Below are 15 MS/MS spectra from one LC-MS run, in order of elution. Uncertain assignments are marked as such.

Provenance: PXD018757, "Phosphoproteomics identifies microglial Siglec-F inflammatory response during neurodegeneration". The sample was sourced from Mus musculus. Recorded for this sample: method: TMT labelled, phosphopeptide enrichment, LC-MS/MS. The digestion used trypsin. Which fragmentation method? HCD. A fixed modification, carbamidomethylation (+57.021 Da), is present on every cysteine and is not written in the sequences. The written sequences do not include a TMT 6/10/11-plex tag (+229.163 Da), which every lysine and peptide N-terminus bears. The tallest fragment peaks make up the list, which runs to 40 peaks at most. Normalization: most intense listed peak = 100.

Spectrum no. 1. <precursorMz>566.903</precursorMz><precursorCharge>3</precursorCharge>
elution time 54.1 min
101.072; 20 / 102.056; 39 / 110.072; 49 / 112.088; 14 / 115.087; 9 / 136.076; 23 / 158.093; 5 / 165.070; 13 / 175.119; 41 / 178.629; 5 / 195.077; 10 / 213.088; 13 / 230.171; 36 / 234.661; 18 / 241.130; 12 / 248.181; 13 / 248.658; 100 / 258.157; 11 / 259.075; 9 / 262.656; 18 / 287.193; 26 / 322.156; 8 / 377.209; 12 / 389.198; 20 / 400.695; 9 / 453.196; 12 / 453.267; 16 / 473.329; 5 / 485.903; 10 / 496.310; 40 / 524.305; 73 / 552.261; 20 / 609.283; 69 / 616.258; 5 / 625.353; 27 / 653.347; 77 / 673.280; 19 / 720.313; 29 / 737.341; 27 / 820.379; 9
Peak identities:
- y1, 175.12
- y2, 322.16
- y3, 453.20
- y4, 616.26
- y5, 673.28
- b1, 287.19
- y1-17, 158.09
- y2-64, 258.16
- y3-64, 389.20
- y4-64, 552.26
- y5-64, 609.28
- y6-64, 737.34
- b3-98, 453.27
- b4-98, 524.31
- b5-98, 653.35
- Q immonium, 101.07
- E immonium, 102.06
- R-17 immonium, 112.09
- Y immonium, 136.08
- intact tag, 230.17
Match: GPS[Phospho]AEM[Oxidation]QGYMM[Oxidation]R, 0.90; or GPS[Phospho]AEM[Oxidation]QGYM[Oxidation]MR, 0.10
The site of the modification is ambiguous.
Cleavages seen: 6 of 11
Protein: Ras/Rap GTPase-activating protein SynGAP (Syngap1, F6SEU4)
Organism: Mus musculus
Neutral mass: 1697.687 Da
Stretches of unproven order: P2-Q7

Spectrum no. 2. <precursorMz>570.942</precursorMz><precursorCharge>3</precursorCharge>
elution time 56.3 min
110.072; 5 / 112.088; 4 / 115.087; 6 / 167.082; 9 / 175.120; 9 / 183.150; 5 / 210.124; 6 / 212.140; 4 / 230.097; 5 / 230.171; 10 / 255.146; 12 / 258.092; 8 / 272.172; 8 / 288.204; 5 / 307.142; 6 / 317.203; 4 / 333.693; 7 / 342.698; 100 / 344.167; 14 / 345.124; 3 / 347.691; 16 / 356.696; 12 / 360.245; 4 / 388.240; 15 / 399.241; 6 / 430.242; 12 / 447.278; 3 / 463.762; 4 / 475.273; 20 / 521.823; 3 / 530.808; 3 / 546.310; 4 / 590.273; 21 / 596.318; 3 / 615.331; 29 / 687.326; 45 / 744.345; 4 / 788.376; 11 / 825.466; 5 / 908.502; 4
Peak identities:
- y1, 175.12
- y2, 272.17
- y4, 430.24
- y5, 590.27
- y6, 687.33
- y6^2, 344.17
- y7, 788.38
- b1, 317.20
- b2, 388.24
- b3, 475.27
- b4, 546.31
- y2-17, 255.15
- b5-98, 615.33
- b7-98, 825.47
- a2, 360.25
- a3, 447.28
- internal-PC-28, 230.10
- internal-PC, 258.09
- internal-PCS, 345.12
- R-17 immonium, 112.09
- intact tag, 230.17
Match: SASAS[Phospho]PLTPCSAPR, 0.99
Cleavages seen: 10 of 13
Protein: MAP7 domain-containing protein 1 (Map7d1, A2AJI0)
Organism: Mus musculus
Neutral mass: 1709.804 Da
Stretches of unproven order: S5-L7, S11-A12

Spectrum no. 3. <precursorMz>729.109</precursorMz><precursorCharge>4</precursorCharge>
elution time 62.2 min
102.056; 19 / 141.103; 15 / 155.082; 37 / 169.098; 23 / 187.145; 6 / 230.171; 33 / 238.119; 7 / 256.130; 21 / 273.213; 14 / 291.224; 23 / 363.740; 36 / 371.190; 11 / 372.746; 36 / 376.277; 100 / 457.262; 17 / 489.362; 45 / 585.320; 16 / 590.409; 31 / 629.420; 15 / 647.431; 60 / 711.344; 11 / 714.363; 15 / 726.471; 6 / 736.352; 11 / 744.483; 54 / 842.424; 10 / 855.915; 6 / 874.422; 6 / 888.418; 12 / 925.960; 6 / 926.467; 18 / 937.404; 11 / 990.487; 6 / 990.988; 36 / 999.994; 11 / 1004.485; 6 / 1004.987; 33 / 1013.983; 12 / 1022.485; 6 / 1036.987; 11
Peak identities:
- y1, 376.28
- y2, 489.36
- y3, 590.41
- y4, 647.43
- y5, 744.48
- y5^2, 372.75
- y4-18, 629.42
- y5-18, 726.47
- y5-18^2, 363.74
- b3-98, 457.26
- b4-98, 585.32
- b5-98, 714.36
- internal-PA-28, 141.10
- internal-PG, 155.08
- internal-PA, 169.10
- internal-PGT-18, 238.12
- internal-PGT, 256.13
- E immonium, 102.06
- intact tag, 230.17
Match: TGS[Phospho]QEGTSM[Oxidation]EGSRPAAPAEPGTLK, 0.60; or T[Phospho]GSQEGTSM[Oxidation]EGSRPAAPAEPGTLK, 0.30
The site of the modification is ambiguous.
Protein: Protein HID1 (Hid1, Q8R1F6)
Organism: Mus musculus
Neutral mass: 2912.407 Da

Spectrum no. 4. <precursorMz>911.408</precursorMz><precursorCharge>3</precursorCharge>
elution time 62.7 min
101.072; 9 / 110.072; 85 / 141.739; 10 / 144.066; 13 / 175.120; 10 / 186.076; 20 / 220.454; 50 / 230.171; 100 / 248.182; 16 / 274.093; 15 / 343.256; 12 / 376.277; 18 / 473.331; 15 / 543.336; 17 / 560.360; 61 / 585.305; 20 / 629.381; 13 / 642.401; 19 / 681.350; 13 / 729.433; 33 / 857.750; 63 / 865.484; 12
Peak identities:
- y1, 376.28
- y3, 560.36
- b1, 343.26
- b3, 543.34
- b4, 642.40
- b5, 729.43
- b9^2, 585.31
- y4-98, 629.38
- H immonium, 110.07
- intact tag, 230.17
Match: LEAVSHTSDM[Oxidation]HCGYGDS[Phospho]PSK, 0.90
Cleavages seen: 7 of 19
Protein: Adenylyl cyclase-associated protein 1 (Cap1, P40124)
Organism: Mus musculus
Neutral mass: 2731.202 Da
Stretches of unproven order: E2-A3, H6-D9, M10-S17, P18-S19

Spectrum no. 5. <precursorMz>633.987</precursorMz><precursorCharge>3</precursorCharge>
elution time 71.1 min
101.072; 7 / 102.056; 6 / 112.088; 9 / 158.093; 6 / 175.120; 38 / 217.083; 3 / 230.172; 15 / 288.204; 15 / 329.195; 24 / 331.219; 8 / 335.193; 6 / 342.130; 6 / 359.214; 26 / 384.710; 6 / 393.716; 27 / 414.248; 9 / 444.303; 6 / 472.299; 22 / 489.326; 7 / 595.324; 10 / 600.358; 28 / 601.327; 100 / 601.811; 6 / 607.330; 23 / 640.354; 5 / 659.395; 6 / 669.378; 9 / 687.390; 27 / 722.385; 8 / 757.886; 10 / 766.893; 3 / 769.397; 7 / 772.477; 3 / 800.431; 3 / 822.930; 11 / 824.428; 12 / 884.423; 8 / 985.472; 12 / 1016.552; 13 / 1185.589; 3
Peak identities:
- y1, 175.12
- y2, 288.20
- b1, 359.21
- b2, 472.30
- b3, 600.36
- b4, 687.39
- b7, 1016.55
- y1-17, 158.09
- y4-98, 414.25
- y6-98^2, 329.20
- y7-98^2, 393.72
- y11-98^2, 601.81
- y13-98^2, 722.39
- b4-18, 669.38
- b12-98^2, 757.89
- a1, 331.22
- a2, 444.30
- a4, 659.40
- parent-98^3, 601.33
- internal-TD, 217.08
- Q immonium, 101.07
- E immonium, 102.06
- R-17 immonium, 112.09
- intact tag, 230.17
Match: EIQSITDESRGS[Phospho]IR, 0.70; or EIQSITDES[Phospho]RGSIR, 0.25
The site of the modification is ambiguous.
Protein: Solute carrier family 12 member 5 (Slc12a5, Q91V14)
Organism: Mus musculus
Neutral mass: 1898.939 Da

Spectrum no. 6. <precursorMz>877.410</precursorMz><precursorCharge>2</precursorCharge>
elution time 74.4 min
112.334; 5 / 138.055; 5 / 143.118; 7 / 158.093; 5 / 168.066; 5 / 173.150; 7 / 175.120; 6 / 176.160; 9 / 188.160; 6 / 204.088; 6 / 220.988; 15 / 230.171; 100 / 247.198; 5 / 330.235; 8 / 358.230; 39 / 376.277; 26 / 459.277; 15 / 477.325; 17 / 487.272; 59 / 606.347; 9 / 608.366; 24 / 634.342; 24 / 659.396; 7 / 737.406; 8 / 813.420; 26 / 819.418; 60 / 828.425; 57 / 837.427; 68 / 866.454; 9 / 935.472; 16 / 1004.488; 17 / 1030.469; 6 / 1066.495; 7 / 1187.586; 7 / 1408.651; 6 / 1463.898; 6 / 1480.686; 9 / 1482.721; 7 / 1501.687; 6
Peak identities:
- y1, 376.28
- y2, 477.33
- y3, 608.37
- y4, 737.41
- y5, 866.45
- b1, 358.23
- b2, 487.27
- b3, 634.34
- y6-98, 935.47
- a1, 330.24
- a2, 459.28
- a3, 606.35
- parent-98^2, 828.43
- intact tag, 230.17
Match: QEFSS[Phospho]EEMTK, 0.75; or QEFS[Phospho]SEEMTK, 0.20
The site of the modification is ambiguous.
Neutral mass: 1752.805 Da

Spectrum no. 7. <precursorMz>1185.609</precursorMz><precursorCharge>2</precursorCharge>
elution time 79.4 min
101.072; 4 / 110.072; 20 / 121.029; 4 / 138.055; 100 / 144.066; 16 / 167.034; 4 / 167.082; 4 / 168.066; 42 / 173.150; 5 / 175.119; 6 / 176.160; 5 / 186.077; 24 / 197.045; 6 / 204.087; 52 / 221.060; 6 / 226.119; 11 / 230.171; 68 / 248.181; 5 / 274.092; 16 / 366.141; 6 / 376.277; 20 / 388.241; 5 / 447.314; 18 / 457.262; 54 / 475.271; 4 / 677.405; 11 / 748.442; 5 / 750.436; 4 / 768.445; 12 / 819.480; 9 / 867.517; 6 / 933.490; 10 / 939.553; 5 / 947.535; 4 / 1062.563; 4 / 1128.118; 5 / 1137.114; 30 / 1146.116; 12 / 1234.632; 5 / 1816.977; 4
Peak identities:
- y1, 376.28
- y2, 447.31
- y4, 677.41
- y5, 748.44
- y6, 819.48
- y7, 947.54
- y8, 1062.56
- b2, 388.24
- b3-98, 457.26
- b6-98, 768.45
- b7-98, 867.52
- Q immonium, 101.07
- intact tag, 230.17
Match: TGS[Phospho]PLTVATGNDQAATEAK, 0.55; or TGSPLT[Phospho]VATGNDQAATEAK, 0.35
The site of the modification is ambiguous.
Protein: SH3-containing GRB2-like protein 3-interacting protein 1 (Sgip1, Q8VD37)
Organism: Mus musculus
Neutral mass: 2369.203 Da

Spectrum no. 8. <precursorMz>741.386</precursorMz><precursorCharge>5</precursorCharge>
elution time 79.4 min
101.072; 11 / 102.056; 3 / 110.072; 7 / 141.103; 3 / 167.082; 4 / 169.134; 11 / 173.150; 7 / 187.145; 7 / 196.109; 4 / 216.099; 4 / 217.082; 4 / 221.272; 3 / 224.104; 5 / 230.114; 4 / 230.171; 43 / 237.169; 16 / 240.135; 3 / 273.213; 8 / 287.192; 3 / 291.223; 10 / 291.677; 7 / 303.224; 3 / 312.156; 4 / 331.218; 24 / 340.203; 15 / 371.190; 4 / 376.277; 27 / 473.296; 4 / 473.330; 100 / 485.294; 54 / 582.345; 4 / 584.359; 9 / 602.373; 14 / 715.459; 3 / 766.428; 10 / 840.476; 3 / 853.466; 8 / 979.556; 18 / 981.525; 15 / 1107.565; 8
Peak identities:
- y1, 376.28
- y2, 473.33
- y2^2, 237.17
- y3, 602.37
- y4, 715.46
- y14^2, 979.56
- b1, 331.22
- b3, 485.29
- b4, 582.35
- b6, 766.43
- b7, 853.47
- b8, 981.53
- y3-18, 584.36
- b10-98, 1107.57
- a1, 303.22
- internal-SQ, 216.10
- internal-DT, 217.08
- internal-TQ, 230.11
- internal-PAA, 240.14
- internal-PVD, 312.16
- internal-KD, 473.30
- internal-PAAQKD, 840.48
- Q immonium, 101.07
- E immonium, 102.06
- intact tag, 230.17
Match: TPGPPSSQGS[Phospho]PVDTQPAAQKDSSQTLEPK, 0.85
Cleavages seen: 11 of 28
Protein: Synaptojanin-1 (Synj1, Q8CHC4)
Organism: Mus musculus
Neutral mass: 3701.894 Da
Stretches of unproven order: P2-G3, P5-S6, G9-Q15, P16-T25

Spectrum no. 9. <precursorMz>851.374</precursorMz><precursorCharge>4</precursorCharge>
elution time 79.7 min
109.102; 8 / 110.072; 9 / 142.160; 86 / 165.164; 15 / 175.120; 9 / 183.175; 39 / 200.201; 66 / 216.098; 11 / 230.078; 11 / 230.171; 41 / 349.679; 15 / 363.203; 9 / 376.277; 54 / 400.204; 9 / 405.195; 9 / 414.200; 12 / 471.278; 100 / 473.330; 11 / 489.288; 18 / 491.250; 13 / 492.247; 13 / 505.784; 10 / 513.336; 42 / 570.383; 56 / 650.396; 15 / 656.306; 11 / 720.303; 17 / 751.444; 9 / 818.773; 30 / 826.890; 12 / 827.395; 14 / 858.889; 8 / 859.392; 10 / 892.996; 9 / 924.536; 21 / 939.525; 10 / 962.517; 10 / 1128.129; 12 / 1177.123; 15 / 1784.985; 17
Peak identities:
- y1, 376.28
- y2, 513.34
- y3, 650.40
- y4, 751.44
- y6, 939.53
- y7^2, 505.78
- y13^2, 858.89
- b2, 491.25
- y13-64^2, 826.89
- b4-98, 720.30
- internal-PTSQ, 414.20
- H immonium, 110.07
- intact tag, 230.17
- y13-64^2+i, 827.40
- y13^2+i, 859.39
Match: M[Oxidation]NCS[Phospho]PTSQIDNIGEEEM[Oxidation]DASTTHHK, 0.85
Cleavages seen: 8 of 24
Protein: RAC-gamma serine/threonine-protein kinase (Akt3, Q9WUA6)
Organism: Mus musculus
Neutral mass: 3401.467 Da
Stretches of unproven order: M1-N2, C3-I12, G13-D18, S20-T21

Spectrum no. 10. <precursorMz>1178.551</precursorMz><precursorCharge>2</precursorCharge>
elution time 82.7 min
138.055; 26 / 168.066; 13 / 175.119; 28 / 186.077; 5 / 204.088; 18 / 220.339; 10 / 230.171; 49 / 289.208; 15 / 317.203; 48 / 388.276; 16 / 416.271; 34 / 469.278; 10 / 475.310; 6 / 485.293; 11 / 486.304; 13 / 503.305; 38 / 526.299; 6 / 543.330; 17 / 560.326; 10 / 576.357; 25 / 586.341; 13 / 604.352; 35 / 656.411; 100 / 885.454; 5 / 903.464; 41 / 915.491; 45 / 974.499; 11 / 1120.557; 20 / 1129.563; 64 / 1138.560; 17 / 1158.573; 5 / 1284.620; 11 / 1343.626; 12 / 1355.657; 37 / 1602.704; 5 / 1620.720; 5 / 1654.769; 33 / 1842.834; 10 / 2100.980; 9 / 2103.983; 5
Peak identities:
- y1, 175.12
- y4, 486.30
- y5, 543.33
- y6, 656.41
- y9, 915.49
- y11, 1158.57
- b1, 317.20
- b2, 416.27
- b3, 503.31
- b4, 604.35
- b7, 903.46
- b8, 974.50
- y4-17, 469.28
- y5-17, 526.30
- y13-98, 1284.62
- y14-98, 1355.66
- y17-98, 1654.77
- b3-18, 485.29
- b4-18, 586.34
- b7-18, 885.45
- b12-98, 1343.63
- b15-98, 1602.70
- a1, 289.21
- a2, 388.28
- a3, 475.31
- a4, 576.36
- parent-98^2, 1129.56
- intact tag, 230.17
Match: SVSTPSDAGS[Phospho]QDSGDLGPLTR, 0.99
Cleavages seen: 12 of 20
Protein: Cytoplasmic dynein 1 intermediate chain 1 (Dync1i1, O88485)
Organism: Mus musculus
Neutral mass: 2355.087 Da
Stretches of unproven order: P5-D7, G9-S10, Q11-D12, S13-D15, P18-T20

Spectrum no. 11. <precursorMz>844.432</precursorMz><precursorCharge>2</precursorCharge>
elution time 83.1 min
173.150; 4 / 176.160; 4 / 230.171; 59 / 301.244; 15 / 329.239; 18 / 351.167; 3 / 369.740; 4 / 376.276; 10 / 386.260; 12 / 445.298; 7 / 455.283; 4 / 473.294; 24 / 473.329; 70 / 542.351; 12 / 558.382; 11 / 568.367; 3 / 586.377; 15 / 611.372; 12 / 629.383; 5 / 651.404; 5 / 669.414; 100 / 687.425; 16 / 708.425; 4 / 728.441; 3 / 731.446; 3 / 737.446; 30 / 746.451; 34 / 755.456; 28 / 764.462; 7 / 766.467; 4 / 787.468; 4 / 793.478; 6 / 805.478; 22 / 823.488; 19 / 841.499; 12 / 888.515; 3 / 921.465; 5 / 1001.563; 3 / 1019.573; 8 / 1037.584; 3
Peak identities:
- y1, 376.28
- y2, 473.33
- y6, 921.47
- b1, 329.24
- b2, 386.26
- b3, 473.29
- b4, 586.38
- y3-98, 542.35
- y4-98, 629.38
- y6-98, 823.49
- b3-18, 455.28
- b4-18, 568.37
- b5-98, 669.41
- b6-98, 766.47
- a1, 301.24
- a3, 445.30
- a4, 558.38
- intact tag, 230.17
Match: VGSLT[Phospho]PPSS[Phospho]PK, 0.95
Cleavages seen: 7 of 10
Protein: AP2-associated protein kinase 1 (Aak1, Q3UHJ0)
Organism: Mus musculus
Neutral mass: 1686.849 Da
Stretches of unproven order: P6-S9

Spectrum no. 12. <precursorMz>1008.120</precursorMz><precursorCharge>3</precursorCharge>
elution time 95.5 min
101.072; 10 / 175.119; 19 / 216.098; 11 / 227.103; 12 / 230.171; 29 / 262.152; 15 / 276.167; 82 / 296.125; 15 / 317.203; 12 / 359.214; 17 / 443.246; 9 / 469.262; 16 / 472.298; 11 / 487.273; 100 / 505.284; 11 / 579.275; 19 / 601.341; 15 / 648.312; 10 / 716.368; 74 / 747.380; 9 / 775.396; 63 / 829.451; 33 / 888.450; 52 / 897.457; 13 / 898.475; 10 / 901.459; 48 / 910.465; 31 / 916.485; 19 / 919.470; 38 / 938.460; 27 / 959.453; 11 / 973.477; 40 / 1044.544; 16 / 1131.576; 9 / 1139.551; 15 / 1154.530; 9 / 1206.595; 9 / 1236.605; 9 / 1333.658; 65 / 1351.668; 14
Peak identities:
- y1, 175.12
- y2, 276.17
- y5, 579.28
- y7, 775.40
- y8, 938.46
- y10, 1154.53
- b1, 359.21
- b2, 472.30
- b3, 601.34
- b4, 716.37
- b5, 829.45
- b6, 916.49
- b7, 1044.54
- b8, 1131.58
- b6-18, 898.48
- internal-SQ, 216.10
- internal-PE, 227.10
- Q immonium, 101.07
- intact tag, 230.17
Match: EIEDLSQSQS[Phospho]PESETDYPVSTDTR, 0.75; or EIEDLSQSQSPES[Phospho]ETDYPVSTDTR, 0.20
The site of the modification is ambiguous.
Protein: Neurobeachin (Nbea, Q9EPN1)
Organism: Mus musculus
Neutral mass: 3021.338 Da

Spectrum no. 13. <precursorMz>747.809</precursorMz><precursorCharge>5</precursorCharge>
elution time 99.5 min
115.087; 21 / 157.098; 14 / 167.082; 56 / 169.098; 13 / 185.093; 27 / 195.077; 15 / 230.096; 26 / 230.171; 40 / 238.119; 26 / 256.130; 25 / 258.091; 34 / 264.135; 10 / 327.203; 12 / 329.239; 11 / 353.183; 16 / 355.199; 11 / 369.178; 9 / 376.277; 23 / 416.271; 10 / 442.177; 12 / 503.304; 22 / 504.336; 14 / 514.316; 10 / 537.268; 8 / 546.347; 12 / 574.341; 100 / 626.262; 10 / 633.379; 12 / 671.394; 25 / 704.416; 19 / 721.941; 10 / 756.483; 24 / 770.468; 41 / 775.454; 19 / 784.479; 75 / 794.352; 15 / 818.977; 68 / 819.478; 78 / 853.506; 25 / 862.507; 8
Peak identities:
- y1, 376.28
- y2, 504.34
- y3, 633.38
- y4, 704.42
- y5, 775.45
- y9^2, 721.94
- y10^2, 770.47
- b1, 329.24
- b2, 416.27
- b3, 503.30
- b4, 574.34
- b5, 671.39
- b6, 784.48
- y12-98^2, 853.51
- a4, 546.35
- a6, 756.48
- internal-PS-28, 157.10
- internal-PS-18, 167.08
- internal-AP, 169.10
- internal-PS, 185.09
- internal-PC-28, 230.10
- internal-SAP-18, 238.12
- internal-SAP, 256.13
- internal-PC, 258.09
- internal-PSPA, 353.18
- internal-PSAV, 355.20
- internal-PSPS, 369.18
- internal-PCPS, 442.18
- internal-PSPSPA, 537.27
- internal-PCPSPS, 626.26
- intact tag, 230.17
Match: VSSAPIPCPSPSPAPSAVPS[Phospho]PPKNVAAEQK, 0.35; or VSSAPIPCPS[Phospho]PSPAPSAVPSPPKNVAAEQK, 0.25; or VSSAPIPCPSPS[Phospho]PAPSAVPSPPKNVAAEQK, 0.20; or VSSAPIPCPSPSPAPS[Phospho]AVPSPPKNVAAEQK, 0.05
The site of the modification is ambiguous.
Protein: BAG family molecular chaperone regulator 3 (Bag3, Q9JLV1)
Organism: Mus musculus
Neutral mass: 3734.009 Da

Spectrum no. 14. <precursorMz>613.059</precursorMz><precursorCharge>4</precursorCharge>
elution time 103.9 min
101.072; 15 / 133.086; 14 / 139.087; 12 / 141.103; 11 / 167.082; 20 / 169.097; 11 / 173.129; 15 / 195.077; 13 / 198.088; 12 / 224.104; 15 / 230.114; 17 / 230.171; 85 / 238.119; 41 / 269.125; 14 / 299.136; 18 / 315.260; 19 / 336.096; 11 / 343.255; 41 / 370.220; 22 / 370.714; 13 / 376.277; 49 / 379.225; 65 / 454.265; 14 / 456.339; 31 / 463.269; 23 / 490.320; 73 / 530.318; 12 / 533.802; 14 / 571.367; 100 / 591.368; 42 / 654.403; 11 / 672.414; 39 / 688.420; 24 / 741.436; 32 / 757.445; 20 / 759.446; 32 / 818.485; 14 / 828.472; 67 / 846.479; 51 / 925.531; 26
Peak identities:
- y1, 376.28
- y2, 490.32
- y3, 591.37
- y4, 688.42
- b1, 343.26
- b2, 456.34
- b3, 571.37
- b4, 672.41
- b5, 759.45
- b6, 846.48
- y5-98, 757.45
- y5-98^2, 379.23
- y7-98, 925.53
- y7-98^2, 463.27
- b4-18, 654.40
- b5-18, 741.44
- b6-18, 828.47
- a1, 315.26
- a6, 818.49
- internal-AP-28, 141.10
- internal-AP, 169.10
- internal-TQ, 230.11
- internal-S[Phospho]AP, 336.10
- Q immonium, 101.07
- intact tag, 230.17
Match: ILDTSSLTQS[Phospho]APAS[Phospho]PTNK, 0.50; or ILDTSSLT[Phospho]QSAPAS[Phospho]PTNK, 0.45
The site of the modification is ambiguous.
Protein: Regulatory-associated protein of mTOR (Rptor, Q8K4Q0)
Organism: Mus musculus
Neutral mass: 2448.207 Da

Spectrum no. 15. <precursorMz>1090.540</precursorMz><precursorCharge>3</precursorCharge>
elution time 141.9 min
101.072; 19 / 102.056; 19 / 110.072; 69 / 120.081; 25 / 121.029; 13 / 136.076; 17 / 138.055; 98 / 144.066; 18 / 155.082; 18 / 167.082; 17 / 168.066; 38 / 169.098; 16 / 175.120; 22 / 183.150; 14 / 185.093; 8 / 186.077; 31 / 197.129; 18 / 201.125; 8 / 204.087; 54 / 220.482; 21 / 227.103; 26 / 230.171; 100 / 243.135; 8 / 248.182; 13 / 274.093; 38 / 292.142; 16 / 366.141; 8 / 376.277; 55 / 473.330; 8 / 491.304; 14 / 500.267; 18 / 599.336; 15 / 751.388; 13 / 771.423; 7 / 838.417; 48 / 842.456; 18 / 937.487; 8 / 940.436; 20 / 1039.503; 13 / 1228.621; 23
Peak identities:
- y1, 376.28
- y2, 491.30
- y4, 751.39
- y5, 838.42
- y6, 937.49
- y9, 1228.62
- b7, 940.44
- b8, 1039.50
- b3-98, 500.27
- b4-98, 599.34
- b6-98, 771.42
- b7-98, 842.46
- internal-PGH, 292.14
- Q immonium, 101.07
- E immonium, 102.06
- H immonium, 110.07
- F immonium, 120.08
- intact tag, 230.17
Match: SNS[Phospho]VTAAVQADLELEGFPGHVSMEDK, 0.60; or S[Phospho]NSVTAAVQADLELEGFPGHVSMEDK, 0.20; or SNSVT[Phospho]AAVQADLELEGFPGHVSMEDK, 0.10
The site of the modification is ambiguous.
Protein: Disks large-associated protein 2 (Dlgap2, Q8BJ42)
Organism: Mus musculus
Neutral mass: 3268.598 Da